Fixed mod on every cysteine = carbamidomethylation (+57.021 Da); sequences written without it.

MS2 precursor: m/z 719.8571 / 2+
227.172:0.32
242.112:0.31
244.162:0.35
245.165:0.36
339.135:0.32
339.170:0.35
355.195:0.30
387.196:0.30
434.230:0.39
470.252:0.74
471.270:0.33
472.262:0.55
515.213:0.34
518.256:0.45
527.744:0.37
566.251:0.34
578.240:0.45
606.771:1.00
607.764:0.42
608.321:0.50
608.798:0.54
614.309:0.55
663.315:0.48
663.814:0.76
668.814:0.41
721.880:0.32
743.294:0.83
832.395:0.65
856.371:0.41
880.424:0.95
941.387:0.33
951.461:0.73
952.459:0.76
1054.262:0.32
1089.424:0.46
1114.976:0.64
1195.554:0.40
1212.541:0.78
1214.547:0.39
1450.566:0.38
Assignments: 227.172: b2 | 244.162: y2 | 355.195: y3-18 | 387.196: b3 | 470.252: y4 | 606.771: y10^2 | 663.315: y11^2 | 663.814: y11^2 13C | 832.395: b7 | 880.424: y7 | 951.461: y8 | 952.459: y8 13C | 1195.554: b10 | 1212.541: y10
Suggested sequence: ILCTACLHPEPK
Reliability: 99%
Mods: only the fixed ones
Chemical formula: C62H103N17O18S2
Calculated monoisotopic mass: 1437.7108 Da
Error: -7.8 ppm
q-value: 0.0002
Cleavage: one end was not made by the enzyme
Residues the ladder does not order: C6-L7, P9-E10, P11-K12

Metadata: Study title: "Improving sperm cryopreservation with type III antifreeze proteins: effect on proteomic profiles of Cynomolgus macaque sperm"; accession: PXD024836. Experimental condition: organism: Macaca fascicularis; material: sperm. The proteins were cleaved with trypsin. Which instrument? timsTOF Pro.